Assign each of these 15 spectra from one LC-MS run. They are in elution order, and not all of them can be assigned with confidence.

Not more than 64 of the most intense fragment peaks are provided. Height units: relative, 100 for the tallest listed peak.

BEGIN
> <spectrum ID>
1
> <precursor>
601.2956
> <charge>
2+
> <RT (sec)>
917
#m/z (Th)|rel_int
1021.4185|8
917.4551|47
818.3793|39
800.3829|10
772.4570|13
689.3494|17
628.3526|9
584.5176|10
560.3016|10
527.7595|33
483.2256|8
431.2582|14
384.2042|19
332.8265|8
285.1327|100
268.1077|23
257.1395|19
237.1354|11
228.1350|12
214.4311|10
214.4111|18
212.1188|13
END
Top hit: FHVEEEGK(ac)GK (strong, 90%); alternatively FHVEEEGKGK(ac) (very weak, 5%)
Same sequence; the site is what is uncertain.
Organism: Homo sapiens
Measured neutral mass: 1200.577 Da
Fragment ions (first sequence): 228.14 = int(GK(ac)); 237.14 = int(HV); 257.14 = a2; 285.13 = b2; 384.20 = b3; 431.26 = y4; 527.76 = y9++; 560.30 = y5; 689.35 = y6; 800.38 = y7-H2O; 818.38 = y7; 917.46 = y8

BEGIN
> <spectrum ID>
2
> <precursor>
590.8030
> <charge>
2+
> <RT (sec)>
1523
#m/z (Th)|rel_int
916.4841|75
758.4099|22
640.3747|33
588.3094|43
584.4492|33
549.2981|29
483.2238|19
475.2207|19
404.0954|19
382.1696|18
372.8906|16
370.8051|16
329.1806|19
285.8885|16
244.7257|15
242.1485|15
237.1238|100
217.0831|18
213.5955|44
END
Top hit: TYSAK(ac)LDNAR (strong, 90%)
Organism: Homo sapiens
Measured neutral mass: 1179.591 Da
Fragment ions: 237.12 = a2; 242.15 = int(AK(ac)); 329.18 = int(SAK(ac)); 475.22 = y4; 588.31 = y5; 758.41 = y6; 916.48 = y8

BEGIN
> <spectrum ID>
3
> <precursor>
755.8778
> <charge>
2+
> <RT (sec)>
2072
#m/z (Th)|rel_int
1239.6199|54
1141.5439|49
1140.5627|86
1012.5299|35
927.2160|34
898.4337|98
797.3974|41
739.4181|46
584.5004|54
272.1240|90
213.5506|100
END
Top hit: DGVVEITGK(ac)HEER (strong, 90%)
Organism: Homo sapiens
Measured neutral mass: 1509.741 Da
Fragment ions: 272.12 = b3; 797.40 = y6; 898.43 = y7; 1140.56 = y9; 1239.62 = y10

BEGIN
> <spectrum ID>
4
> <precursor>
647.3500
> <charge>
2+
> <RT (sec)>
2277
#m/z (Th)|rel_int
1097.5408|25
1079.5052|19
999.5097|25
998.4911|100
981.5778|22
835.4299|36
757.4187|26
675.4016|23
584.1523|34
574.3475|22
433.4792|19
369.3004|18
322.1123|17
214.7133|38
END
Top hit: VPVYC(cam)TK(ac)TGVK (moderate, 80%); alternatively VPVYC(cam)TKTGVK(ac) (very weak, 5%)
Same sequence; the site is what is uncertain.
Organism: Homo sapiens
Measured neutral mass: 1292.685 Da
Fragment ions (first sequence): 574.35 = y5; 675.40 = y6; 835.43 = y7; 998.49 = y8

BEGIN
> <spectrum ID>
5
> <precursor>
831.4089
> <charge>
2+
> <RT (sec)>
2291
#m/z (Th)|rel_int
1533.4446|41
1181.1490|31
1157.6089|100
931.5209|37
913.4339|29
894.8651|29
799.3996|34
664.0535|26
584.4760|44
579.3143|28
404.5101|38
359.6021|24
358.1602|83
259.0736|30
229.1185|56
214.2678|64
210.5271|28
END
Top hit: IDEM(ox)PEAAVK(ac)STANK (weak, 55%); alternatively IDEM(ox)PEAAVKSTANK(ac) (very weak, 30%)
Same sequence; the site is what is uncertain.
Organism: Homo sapiens
Measured neutral mass: 1660.803 Da
Fragment ions (first sequence): 229.12 = b2; 358.16 = b3; 579.31 = y11++; 931.52 = y9; 1157.61 = y11

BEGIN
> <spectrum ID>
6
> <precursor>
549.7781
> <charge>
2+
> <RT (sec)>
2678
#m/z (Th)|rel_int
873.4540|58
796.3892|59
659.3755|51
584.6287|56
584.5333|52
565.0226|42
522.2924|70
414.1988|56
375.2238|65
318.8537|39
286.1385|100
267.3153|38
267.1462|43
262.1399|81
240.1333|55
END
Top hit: K(ac)DQYFLDK (very strong, 99%)
Organism: Homo sapiens
Measured neutral mass: 1097.542 Da
Fragment ions: 262.14 = y2; 286.14 = b2; 375.22 = y3; 414.20 = b3; 522.29 = y4; 796.39 = y6-NH3

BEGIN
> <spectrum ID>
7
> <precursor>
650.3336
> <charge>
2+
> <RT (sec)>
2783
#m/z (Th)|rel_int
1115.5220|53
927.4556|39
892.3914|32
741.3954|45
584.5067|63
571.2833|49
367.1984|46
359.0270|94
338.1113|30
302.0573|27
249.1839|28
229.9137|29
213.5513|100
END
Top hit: ALSTGEK(ac)GFGYK (strong, 90%)
Organism: Homo sapiens
Measured neutral mass: 1298.653 Da
Fragment ions: 367.20 = y3; 571.28 = y5; 741.40 = y6; 927.46 = y8; 1115.52 = y10

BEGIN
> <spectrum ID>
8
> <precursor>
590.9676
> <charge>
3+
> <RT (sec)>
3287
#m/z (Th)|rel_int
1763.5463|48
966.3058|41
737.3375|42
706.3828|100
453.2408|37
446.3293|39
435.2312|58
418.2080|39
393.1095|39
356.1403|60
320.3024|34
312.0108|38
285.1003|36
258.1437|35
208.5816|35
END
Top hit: M(ox)HAPGK(ac)GLSQSALPYR (strong, 90%)
Organism: Homo sapiens
Measured neutral mass: 1769.881 Da
Fragment ions: 258.14 = int(GLS); 285.10 = b2; 356.14 = b3; 418.21 = y3-NH3; 435.23 = y3; 706.38 = y6; 737.34 = b7

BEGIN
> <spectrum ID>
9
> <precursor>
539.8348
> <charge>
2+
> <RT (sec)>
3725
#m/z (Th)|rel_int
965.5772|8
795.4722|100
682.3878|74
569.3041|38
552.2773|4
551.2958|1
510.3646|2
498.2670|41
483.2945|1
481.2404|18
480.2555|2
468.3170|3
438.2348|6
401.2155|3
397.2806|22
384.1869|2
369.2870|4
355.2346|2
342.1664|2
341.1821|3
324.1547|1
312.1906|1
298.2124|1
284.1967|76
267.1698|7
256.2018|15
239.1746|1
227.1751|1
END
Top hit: IK(ac)IIAPPER (very strong, 99%)
Measured neutral mass: 1077.655 Da
Fragment ions: 227.18 = int(II); 256.20 = a2; 267.17 = b2-NH3; 284.20 = b2; 298.21 = int(IIA); 324.15 = int(PPE); 369.29 = a3; 384.19 = y3-NH3; 397.28 = b3; 401.22 = y3; 468.32 = int(K(ac)IIA); 480.26 = y4-H2O; 481.24 = y4-NH3; 483.29 = y8++; 498.27 = y4; 510.36 = b4; 551.30 = y5-H2O; 552.28 = y5-NH3; 569.30 = y5; 682.39 = y6; 795.47 = y7; 965.58 = y8

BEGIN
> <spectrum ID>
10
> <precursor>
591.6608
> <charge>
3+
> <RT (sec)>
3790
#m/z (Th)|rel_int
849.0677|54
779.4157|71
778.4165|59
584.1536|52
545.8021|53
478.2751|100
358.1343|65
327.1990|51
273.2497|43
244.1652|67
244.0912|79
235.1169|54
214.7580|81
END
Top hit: DGANIVIAAK(ac)TAQPHPK (strong, 90%)
Organism: Homo sapiens
Measured neutral mass: 1771.961 Da
Fragment ions: 235.12 = int(PH); 244.09 = b3; 244.17 = y2; 327.20 = int(NIV); 358.13 = b4; 478.28 = y4; 545.80 = y10++; 778.42 = y7

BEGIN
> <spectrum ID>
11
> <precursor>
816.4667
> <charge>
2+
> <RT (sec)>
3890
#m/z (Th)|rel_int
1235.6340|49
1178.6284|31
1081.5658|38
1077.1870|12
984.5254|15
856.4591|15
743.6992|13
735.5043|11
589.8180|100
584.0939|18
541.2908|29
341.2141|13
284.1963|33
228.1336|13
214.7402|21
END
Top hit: AVLLGPPGAGK(ac)GTQAPR (strong, 90%)
Organism: Homo sapiens
Measured neutral mass: 1630.919 Da
Fragment ions: 228.13 = int(GK(ac)); 284.20 = b3; 541.29 = y11++; 589.82 = y12++; 856.46 = y8; 984.53 = y10; 1081.57 = y11; 1178.63 = y12; 1235.63 = y13

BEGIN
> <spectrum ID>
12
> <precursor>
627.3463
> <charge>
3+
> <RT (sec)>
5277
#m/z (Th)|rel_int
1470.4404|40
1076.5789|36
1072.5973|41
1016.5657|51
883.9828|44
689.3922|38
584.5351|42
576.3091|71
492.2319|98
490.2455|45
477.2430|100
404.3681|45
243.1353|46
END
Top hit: LDK(ac)SQIHDIVLVGGSTR (strong, 85%)
Organism: Homo sapiens
Measured neutral mass: 1879.017 Da
Fragment ions: 477.24 = y5; 490.25 = b8++; 576.31 = y6; 689.39 = y7; 883.98 = y16++; 1016.57 = y10

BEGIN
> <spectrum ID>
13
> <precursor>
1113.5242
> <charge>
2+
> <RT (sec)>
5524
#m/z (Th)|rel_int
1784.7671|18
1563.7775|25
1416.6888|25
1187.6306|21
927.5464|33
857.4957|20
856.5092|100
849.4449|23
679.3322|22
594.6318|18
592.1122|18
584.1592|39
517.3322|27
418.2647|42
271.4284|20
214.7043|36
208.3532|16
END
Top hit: AANDAGYFNDEMAPIEVK(ac)TK (strong, 90%)
Organism: Homo sapiens
Measured neutral mass: 2225.034 Da
Fragment ions: 418.26 = y3; 517.33 = y4; 856.51 = y7; 927.55 = y8; 1187.63 = y10; 1416.69 = y12; 1563.78 = y13

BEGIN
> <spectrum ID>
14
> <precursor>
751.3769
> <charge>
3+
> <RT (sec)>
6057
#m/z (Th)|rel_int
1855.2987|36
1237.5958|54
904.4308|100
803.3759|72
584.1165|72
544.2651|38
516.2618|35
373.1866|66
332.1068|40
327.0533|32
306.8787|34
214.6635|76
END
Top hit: VTDDLVC(cam)LVYK(ac)TDQAQDVK (weak, 60%)
Measured neutral mass: 2251.109 Da
Fragment ions: 332.11 = int(TDD); 544.27 = b5; 803.38 = b7; 904.43 = y8; 1237.60 = y10

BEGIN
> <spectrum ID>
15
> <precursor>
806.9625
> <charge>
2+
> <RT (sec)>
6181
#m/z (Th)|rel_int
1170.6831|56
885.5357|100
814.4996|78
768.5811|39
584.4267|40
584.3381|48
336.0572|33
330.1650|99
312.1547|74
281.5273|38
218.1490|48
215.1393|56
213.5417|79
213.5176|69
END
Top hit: LTDLDK(ac)AQLLEIAK (strong, 90%)
Organism: Homo sapiens
Measured neutral mass: 1611.910 Da
Fragment ions: 215.14 = b2; 218.15 = y2; 312.15 = b3-H2O; 330.17 = b3; 814.50 = y7; 885.54 = y8

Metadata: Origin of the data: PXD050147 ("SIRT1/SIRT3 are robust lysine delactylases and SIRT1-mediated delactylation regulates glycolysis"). Origin (species): Homo sapiens. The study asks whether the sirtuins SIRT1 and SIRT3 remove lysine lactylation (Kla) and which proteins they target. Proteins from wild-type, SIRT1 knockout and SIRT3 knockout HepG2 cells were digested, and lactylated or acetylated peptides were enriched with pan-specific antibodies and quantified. Experimental condition: strain: HepG2; material: cells; health: hepatoblastoma; genotype: wild type; extract: lysine acetylation peptide enrichment (pan anti-Kac). The digesting enzyme was trypsin. Instrument: Q Exactive HF; fragmentation: HCD.